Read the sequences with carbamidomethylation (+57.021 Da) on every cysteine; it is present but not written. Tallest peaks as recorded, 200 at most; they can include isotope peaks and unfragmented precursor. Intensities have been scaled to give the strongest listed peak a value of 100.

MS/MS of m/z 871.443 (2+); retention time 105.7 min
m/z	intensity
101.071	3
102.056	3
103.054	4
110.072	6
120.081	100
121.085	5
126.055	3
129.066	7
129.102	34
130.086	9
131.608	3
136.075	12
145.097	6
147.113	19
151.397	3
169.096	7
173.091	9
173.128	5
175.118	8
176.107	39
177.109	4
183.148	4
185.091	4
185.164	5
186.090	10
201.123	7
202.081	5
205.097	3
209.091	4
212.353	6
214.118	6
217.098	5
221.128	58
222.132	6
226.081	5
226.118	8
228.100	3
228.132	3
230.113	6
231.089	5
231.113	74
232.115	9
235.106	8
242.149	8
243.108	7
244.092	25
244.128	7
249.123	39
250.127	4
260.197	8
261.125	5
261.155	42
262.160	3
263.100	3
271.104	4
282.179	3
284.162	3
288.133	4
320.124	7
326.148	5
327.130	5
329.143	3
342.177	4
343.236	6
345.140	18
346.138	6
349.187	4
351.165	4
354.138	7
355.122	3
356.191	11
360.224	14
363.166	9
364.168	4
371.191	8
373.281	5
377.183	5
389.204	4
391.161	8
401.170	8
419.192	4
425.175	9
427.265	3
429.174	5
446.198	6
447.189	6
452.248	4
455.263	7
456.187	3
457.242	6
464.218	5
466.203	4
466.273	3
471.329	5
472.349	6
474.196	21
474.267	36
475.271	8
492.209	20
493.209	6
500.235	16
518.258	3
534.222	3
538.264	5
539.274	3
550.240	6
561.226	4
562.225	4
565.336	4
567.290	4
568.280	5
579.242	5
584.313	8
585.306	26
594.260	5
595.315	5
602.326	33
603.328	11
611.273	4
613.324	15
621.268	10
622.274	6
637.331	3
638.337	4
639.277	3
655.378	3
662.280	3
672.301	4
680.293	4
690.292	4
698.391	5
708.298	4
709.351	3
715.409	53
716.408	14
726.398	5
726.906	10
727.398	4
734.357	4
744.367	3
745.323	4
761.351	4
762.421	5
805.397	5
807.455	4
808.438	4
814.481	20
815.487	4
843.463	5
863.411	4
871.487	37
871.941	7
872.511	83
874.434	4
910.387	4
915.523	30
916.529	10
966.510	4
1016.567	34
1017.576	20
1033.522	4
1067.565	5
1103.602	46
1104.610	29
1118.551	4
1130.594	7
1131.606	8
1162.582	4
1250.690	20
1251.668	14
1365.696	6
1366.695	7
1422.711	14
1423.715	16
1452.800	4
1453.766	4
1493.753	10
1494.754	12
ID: FTAGDFSTTVIQNVNK 99%
Modified residues: none
Theoretical neutral mass: 1740.8683 Da
From protein: V-type proton ATPase subunit D (Atp6v1d, P57746)
Location: 74-89
Neutral mass: 1740.871 Da
Peak identities:
Q immonium 101.07
F immonium 120.08
F immonium iso1 121.09
internal AG 129.07
y1-H2O 129.10
y1-NH3 130.09
internal TA-CO 145.10
y1 147.11
internal TA 173.09
internal TV-CO 173.13
internal TV 201.12
internal NV 214.12
internal FS-H2O 217.10
a2 221.13
a2 iso1 222.13
internal TAG 230.11
b2-H2O 231.11
b2-H2O iso1 232.12
internal FS 235.11
internal IQ 242.15
internal QN 243.11
internal AGD 244.09
y2-NH3 244.13
b2 249.12
b2 iso1 250.13
y2 261.16
y2 iso1 262.16
internal DF 263.10
internal GDF 320.12
internal QNV 342.18
internal TAGD 345.14
a4 349.19
internal IQN 356.19
y3 360.22
b4 377.18
internal STTV 389.20
internal AGDF 391.16
internal VIQN 455.26
y4-NH3 457.24
b5-H2O 474.20
y4 474.27
y4 iso1 475.27
b5 492.21
b5 iso1 493.21
y5-NH3 585.31
y5 602.33
y5 iso1 603.33
b6-H2O 621.27
b6-H2O iso1 622.27
b6 639.28
y6-NH3 698.39
b7-H2O 708.30
y6 715.41
y6 iso1 716.41
y7 814.48
y7 iso1 815.49
b9-H2O 910.39
y8 915.52
y8 iso1 916.53
y9 1016.57
y9 iso1 1017.58
y10 1103.60
y10 iso1 1104.61
y11 1250.69
y12 1365.70
y12 iso1 1366.70
y13 1422.71
y13 iso1 1423.72
y14 1493.75
y14 iso1 1494.75

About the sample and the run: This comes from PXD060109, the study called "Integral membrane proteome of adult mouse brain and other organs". Species: Mus musculus. Sample conditions: genotype: wild type; material: spleen; extract: integral membrane fraction (carbonate-extracted); time: adult. Digestion protease: trypsin.